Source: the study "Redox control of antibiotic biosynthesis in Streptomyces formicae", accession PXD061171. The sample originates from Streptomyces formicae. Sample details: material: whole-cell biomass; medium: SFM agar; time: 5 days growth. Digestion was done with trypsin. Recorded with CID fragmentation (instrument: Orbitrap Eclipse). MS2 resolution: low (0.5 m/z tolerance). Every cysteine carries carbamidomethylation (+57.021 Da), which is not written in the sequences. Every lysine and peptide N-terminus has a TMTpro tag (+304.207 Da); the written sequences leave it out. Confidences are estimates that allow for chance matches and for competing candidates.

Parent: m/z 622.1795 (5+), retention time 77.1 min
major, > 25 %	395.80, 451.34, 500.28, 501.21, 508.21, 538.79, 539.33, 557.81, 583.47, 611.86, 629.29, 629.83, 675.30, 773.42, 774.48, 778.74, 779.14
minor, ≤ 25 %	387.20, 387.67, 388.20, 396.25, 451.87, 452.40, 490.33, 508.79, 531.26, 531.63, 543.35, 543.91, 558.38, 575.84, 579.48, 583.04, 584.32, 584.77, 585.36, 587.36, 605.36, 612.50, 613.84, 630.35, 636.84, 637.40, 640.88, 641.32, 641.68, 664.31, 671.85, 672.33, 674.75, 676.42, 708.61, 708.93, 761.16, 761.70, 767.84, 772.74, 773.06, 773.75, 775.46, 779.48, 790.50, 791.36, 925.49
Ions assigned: 451.34 y1 +K, 579.48 y2 +Q, 790.50 y4 +PN, 395.80 y4 2+, 778.74 y17 3+, 774.48 b5, 925.49 b13 2+, 675.30 b4 or y3-H2O, 775.46 b5 13C, 791.36 y4 13C
Peptide: VLSAVPITTSSGKPVTGLPNQK, probability 99%
Modifications: only the fixed ones
Molecular formula: C121[13C]21H243N29[15N]6O40
Calculated mass: 3105.8583 Da
Intensity explained: 25%
Backbone bonds with an ion: 5 of 21
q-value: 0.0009
Source protein: Phytase-like domain-containing protein (KY5_0552, A0A291Q1F8)
Residues: 142-163